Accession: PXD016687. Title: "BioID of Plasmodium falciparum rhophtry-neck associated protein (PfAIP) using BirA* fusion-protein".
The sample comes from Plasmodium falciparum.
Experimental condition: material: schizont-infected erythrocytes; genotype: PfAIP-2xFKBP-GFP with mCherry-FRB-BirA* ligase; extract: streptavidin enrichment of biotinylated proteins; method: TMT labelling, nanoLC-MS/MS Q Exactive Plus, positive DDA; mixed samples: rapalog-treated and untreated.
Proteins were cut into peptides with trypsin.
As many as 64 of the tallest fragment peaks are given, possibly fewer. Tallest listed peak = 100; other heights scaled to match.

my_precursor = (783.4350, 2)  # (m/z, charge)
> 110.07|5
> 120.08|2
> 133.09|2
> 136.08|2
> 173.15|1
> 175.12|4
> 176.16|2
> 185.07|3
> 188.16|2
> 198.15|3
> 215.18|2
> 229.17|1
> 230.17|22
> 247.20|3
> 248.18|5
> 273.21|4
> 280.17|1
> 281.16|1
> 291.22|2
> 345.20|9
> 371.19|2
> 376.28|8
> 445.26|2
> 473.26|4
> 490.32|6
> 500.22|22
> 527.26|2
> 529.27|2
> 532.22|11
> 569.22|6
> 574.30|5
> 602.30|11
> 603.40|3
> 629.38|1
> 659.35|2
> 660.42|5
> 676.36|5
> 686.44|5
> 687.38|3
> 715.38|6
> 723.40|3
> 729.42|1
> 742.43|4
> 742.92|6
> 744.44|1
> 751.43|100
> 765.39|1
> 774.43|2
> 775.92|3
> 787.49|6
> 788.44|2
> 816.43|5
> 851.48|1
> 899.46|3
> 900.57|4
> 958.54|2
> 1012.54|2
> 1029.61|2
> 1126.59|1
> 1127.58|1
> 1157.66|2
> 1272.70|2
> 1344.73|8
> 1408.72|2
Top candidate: [TMT6plex]-DQEITM[Oxidation]INK[TMT6plex]
P(correct): 0.99
Formula: C61[13C]8H118N14[15N]2O22S; Theoretical neutral mass: 1564.8536 Da; Explained intensity: 61%; Bond coverage: 8 of 8; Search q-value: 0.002; Neutral mass: 1564.855 Da
Fragment annotation:
- 376.28: y1
- 490.32: y2
- 603.40: y3
- 851.48: y5
- 345.20: b1
- 473.26: b2
- 602.30: b3
- 715.38: b4
- 816.43: b5
- 686.44: y4-CH4SO
- 787.49: y5-CH4SO
- 900.57: y6-CH4SO
- 1029.61: y7-CH4SO
- 1157.66: y8-CH4SO
- 899.46: b6-CH4SO
- 1012.54: b7-CH4SO
- 1126.59: b8-CH4SO
- 445.26: a2
- 574.30: a3
- 687.38: a4
- 788.44: a5
- 751.43: parent-CH4SO 2+
- 774.43: parent-H2O 2+
- 230.17: whole tag